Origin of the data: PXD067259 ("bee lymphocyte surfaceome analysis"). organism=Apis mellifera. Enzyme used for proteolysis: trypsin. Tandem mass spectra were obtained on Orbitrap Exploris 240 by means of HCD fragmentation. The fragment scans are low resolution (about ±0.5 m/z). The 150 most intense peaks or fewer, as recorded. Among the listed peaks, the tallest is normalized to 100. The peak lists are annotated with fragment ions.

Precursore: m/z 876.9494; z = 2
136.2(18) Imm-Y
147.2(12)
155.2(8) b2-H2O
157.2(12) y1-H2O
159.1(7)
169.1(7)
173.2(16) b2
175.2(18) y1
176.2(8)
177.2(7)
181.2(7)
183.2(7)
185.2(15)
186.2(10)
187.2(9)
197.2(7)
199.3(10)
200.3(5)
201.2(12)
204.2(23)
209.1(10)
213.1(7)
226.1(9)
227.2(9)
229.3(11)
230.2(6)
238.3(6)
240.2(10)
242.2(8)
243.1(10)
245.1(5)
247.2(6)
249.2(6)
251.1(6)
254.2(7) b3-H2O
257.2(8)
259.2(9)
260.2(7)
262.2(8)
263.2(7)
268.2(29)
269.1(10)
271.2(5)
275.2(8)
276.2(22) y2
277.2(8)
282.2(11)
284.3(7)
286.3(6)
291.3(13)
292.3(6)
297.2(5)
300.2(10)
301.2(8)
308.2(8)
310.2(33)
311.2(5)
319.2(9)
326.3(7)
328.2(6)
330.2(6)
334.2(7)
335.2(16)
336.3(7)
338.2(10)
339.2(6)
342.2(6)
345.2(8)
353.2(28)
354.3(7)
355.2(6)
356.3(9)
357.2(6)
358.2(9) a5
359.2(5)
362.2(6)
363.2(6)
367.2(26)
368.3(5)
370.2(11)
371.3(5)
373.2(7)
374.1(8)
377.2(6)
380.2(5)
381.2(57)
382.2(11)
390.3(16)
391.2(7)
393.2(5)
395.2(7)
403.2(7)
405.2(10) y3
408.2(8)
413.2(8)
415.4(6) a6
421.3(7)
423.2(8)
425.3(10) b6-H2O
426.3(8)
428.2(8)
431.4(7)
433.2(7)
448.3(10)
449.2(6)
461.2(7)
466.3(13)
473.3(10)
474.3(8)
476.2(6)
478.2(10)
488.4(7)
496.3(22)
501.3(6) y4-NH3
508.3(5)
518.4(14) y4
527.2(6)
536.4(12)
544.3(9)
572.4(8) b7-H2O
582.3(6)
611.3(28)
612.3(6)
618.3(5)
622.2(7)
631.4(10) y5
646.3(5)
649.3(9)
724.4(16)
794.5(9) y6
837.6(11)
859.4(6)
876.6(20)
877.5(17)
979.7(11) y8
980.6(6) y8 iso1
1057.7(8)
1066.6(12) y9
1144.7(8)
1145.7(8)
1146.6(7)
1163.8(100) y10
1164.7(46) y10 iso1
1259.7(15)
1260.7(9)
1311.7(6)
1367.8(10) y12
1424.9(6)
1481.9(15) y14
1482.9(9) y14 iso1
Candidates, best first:
* ATVGGGFPSGQYLLETR (prob. 0.99)
Modifications: none | Chemical formula: C78H121N21O25 | Explained intensity: 25% | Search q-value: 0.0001 | Organism: Apis mellifera | Neutral mass: 1751.884 Da | Residues whose order the peaks leave open: A1-T2, G6-F7, G10-Q11